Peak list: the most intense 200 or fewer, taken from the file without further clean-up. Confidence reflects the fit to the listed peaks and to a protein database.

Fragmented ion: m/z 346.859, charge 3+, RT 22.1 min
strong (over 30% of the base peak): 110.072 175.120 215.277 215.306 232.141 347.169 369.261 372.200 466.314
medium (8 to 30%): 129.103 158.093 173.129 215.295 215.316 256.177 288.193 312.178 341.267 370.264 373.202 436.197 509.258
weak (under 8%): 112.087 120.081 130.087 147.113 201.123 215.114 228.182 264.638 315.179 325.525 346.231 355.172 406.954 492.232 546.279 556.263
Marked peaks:
175.120 → y1+ +R
232.141 → y2+ +G
436.197 → y4+ +GM(+15.99)
256.177 → b2+ +RV
369.261 → b3+ +L
466.314 → b4+ +P
158.093 → y1-NH3+
215.114 → y2-NH3+
315.179 → y3-CH4SO+
372.200 → y4-CH4SO+
509.258 → y5-CH4SO+
228.182 → a2+
341.267 → a3+
325.525 → parent-CH4SO+++
110.072 → immonium H
112.087 → immonium R-NH3
370.264 → b3+ M+1
373.202 → y4-CH4SO+ M+1
Suggested sequence: RVLPHGM(+15.99)GR
Certainty: 99%
Chemical formula: C43H75N17O11S; Calculated monoisotopic mass: 1037.5553 Da; Matched intensity: 64%; Bonds covered: 6 of 8; Source protein: FAD-dependent oxidoreductase domain-containing protein 1 (FOXRED1, Q96CU9); Organism: Homo sapiens; Residues the ladder does not order: R1-V2, G6-M7

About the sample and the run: Monoclonal antibodies were used to immunoprecipitate their target proteins from cell culture extracts, maize or zebrafish tissue lysates. The specific bands, identified by comparison with a negative antibody control on SDS-PAGE and Western blot, were excised and analysed by LC-MS/MS to identify the antigen. The sample: material: SDS-PAGE gel band of immunoprecipitate; treatment: immunoprecipitation with monoclonal antibody; extract: antibody pull-down, in-gel digest. Protease for the digest: trypsin. Ion dissociation was performed by HCD.